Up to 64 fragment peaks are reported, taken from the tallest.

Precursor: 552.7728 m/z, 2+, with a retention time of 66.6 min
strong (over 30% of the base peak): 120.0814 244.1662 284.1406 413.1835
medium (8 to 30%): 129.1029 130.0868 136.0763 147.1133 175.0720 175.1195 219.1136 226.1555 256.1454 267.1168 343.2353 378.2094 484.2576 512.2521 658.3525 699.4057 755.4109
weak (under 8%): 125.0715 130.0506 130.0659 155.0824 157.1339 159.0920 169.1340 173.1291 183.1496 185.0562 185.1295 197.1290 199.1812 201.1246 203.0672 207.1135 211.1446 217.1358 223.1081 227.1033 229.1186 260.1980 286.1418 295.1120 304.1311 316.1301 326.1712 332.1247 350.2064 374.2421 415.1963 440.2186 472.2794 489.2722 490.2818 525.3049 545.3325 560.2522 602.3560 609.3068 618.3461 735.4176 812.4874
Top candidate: DSFPWEVPK [99%]
PTMs: none | Calculated mass: 1103.5288 Da | Explained intensity: 70% | Bond coverage: 7 of 8 | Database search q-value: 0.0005 | Protein match: S-adenosylmethionine synthase isoform type-2 (MAT2A, P31153) | Taxon: Homo sapiens
What each peak is: {"F immonium": 120.0814, "y1-H2O": 129.1029, "y1-NH3": 130.0868, "y1": 147.1133, "W immonium": 159.0920, "internal-VP-CO": 169.1340, "a2": 175.0720, "b2-H2O": 185.0562, "internal-VP": 197.1290, "internal-EV-CO": 201.1246, "b2": 203.0672, "y2-H2O": 226.1555, "internal-EV": 229.1186, "y2": 244.1662, "internal-PW-CO": 256.1454, "internal-PW": 284.1406, "internal-WE": 316.1301, "internal-EVP": 326.1712, "b3-H2O": 332.1247, "y3": 343.2353, "y6 2+": 378.2094, "internal-PWE": 413.1835, "internal-WEV": 415.1963, "y4": 472.2794, "internal-PWEV": 512.2521, "internal-FPWE": 560.2522, "internal-PWEVP": 609.3068, "y5": 658.3525, "y6": 755.4109}

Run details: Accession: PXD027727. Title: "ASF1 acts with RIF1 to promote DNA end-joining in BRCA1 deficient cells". Sample species: Homo sapiens. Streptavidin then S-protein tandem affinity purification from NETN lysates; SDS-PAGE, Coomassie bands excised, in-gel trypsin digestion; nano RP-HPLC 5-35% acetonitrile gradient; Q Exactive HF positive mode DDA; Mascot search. Sample details: strain: HEK293T; material: cells; genotype: SFB tag knock-in at endogenous RIF1 N-terminus; treatment: bait: SFB-RIF1; extract: soluble fraction, tandem affinity purification. Protease: trypsin. MS/MS on Q Exactive HF, fragmentation by HCD.